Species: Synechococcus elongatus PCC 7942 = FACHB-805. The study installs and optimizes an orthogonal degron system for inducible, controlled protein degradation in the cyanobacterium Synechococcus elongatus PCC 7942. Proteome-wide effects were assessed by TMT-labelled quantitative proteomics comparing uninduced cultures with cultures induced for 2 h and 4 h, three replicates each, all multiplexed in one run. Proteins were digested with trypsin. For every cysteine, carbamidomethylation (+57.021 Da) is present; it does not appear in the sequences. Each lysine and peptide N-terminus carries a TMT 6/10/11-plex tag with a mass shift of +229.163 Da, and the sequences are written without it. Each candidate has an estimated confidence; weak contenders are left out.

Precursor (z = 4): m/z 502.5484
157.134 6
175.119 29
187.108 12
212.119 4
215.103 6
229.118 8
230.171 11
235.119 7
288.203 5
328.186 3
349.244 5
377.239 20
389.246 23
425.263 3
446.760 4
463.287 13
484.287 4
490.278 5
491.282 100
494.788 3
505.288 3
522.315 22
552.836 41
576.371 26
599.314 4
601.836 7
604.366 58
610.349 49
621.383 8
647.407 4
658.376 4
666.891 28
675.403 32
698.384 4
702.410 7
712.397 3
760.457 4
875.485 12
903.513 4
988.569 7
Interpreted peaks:
* 175.119 = y1
* 187.108 = DV-CO internal
* 215.103 = DV internal
* 229.118 = ID internal
* 230.171 = cleaved tag
* 235.119 = PH internal
* 288.203 = y2
* 328.186 = IDV internal
* 349.244 = a1
* 377.239 = b1
* 389.246 = y6^2
* 425.263 = y3
* 446.760 = y7^2
* 463.287 = a2
* 484.287 = VIDR internal
* 491.282 = b2
* 494.788 = y8-NH3^2
* 505.288 = y4-NH3
* 522.315 = y4
* 552.836 = y9^2
* 576.371 = a3
* 601.836 = y10-NH3^2
* 604.366 = b3
* 610.349 = y10^2
* 621.383 = y5
* 647.407 = a4
* 658.376 = b4-NH3
* 666.891 = y11^2
* 675.403 = b4
* 702.410 = y12^2
* 760.457 = y6-NH3
* 875.485 = y7-NH3
* 903.513 = b6
* 988.569 = y8-NH3
Call: FNLAIDVIDRVPHLR, secure, 99%
Modified residues: only the fixed ones; Formula: C89[13C]4H152N25[15N]O23; Precursor error: +0.8 ppm; Share of listed intensity explained: 96%; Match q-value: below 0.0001; From protein: Probable phosphoketolase (Synpcc7942_2080, Q31LF9); Organism: Synechococcus elongatus; Measured neutral mass: 2006.164 Da